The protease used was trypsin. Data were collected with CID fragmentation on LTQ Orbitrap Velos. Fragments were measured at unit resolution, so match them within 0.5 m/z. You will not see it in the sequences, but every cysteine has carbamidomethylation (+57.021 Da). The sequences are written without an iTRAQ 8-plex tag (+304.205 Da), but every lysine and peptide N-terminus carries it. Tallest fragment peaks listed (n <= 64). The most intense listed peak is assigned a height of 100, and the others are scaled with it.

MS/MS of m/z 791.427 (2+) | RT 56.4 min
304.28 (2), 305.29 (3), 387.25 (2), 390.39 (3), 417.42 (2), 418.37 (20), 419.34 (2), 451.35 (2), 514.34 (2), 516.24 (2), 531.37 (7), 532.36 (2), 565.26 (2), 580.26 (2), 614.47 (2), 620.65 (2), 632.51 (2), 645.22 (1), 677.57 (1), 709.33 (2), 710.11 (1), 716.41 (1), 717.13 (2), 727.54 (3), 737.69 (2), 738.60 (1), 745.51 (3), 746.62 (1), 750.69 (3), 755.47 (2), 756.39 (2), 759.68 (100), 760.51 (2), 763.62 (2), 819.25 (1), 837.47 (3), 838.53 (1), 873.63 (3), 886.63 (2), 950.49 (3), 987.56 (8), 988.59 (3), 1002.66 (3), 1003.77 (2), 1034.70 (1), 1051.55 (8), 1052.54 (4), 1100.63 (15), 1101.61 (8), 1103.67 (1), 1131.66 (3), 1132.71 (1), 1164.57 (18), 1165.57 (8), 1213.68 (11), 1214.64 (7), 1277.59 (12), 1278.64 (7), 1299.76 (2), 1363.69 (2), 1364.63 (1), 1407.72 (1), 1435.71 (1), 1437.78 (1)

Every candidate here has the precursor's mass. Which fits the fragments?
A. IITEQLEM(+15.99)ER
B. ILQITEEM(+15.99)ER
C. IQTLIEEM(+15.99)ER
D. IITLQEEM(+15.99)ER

Select D (IITLQEEM(+15.99)ER).

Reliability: 99%
What each peak is:
580.26  y4
709.33  y5
837.47  y6
950.49  y7
1051.55  y8
1164.57  y9
418.37  b1
531.37  b2
632.51  b3
745.51  b4
873.63  b5
1002.66  b6
1131.66  b7
614.47  b3-H2O
727.54  b4-H2O
390.39  a1
532.36  b2 isotope
746.62  b4 isotope
838.53  y6 isotope
1003.77  b6 isotope
1052.54  y8 isotope
1132.71  b7 isotope
1165.57  y9 isotope